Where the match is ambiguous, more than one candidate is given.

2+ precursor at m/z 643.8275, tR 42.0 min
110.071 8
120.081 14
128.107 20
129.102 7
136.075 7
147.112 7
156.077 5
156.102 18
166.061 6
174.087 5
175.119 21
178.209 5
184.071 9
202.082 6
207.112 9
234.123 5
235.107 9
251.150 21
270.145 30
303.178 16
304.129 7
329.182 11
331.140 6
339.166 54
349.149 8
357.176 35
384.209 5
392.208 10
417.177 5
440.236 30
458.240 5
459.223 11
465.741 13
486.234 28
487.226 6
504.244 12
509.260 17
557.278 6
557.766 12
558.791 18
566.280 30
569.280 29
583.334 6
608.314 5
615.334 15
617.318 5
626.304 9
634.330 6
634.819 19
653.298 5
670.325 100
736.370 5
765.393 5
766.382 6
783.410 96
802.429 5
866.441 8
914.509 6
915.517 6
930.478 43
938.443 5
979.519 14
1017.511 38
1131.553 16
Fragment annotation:
110.071 → immonium H
120.081 → immonium F
128.107 → a1+
156.102 → b1+
174.087 → int(NS-CO)
175.119 → y1+
184.071 → int(NS-H2O)
202.082 → int(NS)
207.112 → int(SF-CO)
235.107 → int(SF)
270.145 → b2+
303.178 → y2+
329.182 → a3+
331.140 → int(NSF-H2O)
339.166 → b3-H2O+
349.149 → int(NSF)
357.176 → b3+
392.208 → y6++
440.236 → y3+
465.741 → y7++
486.234 → b4-H2O+
504.244 → b4+
509.260 → y8++
557.278 → y9-H2O++
557.766 → y9-NH3++
566.280 → y9++
569.280 → y4+
634.819 → p-H2O++
653.298 → y5-NH3+
670.325 → y5+
765.393 → y6-H2O+
766.382 → y6-NH3+
783.410 → y6+
930.478 → y7+
1017.511 → y8+
1131.553 → y9+
Best match: [+42.0106]-LNSFLTEHQR
ID confidence: 0.90
Modified residues: acetylation on the N-terminus
Calculated monoisotopic mass: 1285.6415 Da
Precursor error: -0.8 ppm
Explained intensity: 79%
Measured neutral mass: 1285.640 Da
Order not fixed by the main ion series: none

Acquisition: Synthetic tryptic peptides representing human proteins were made in pools of about 1,000 peptides and measured by LC-MS/MS. Runs differ by peptide pool and by fragmentation method (HCD, CID, ETD, EThCD), to build a spectral library for deep-learning spectrum prediction. Experimental condition: run type: standard; material: synthetic tryptic peptide pool. The mass spectrometer used was Orbitrap Fusion ETD, with HCD as the fragmentation method. No biological sample was used; the peptides were synthesised.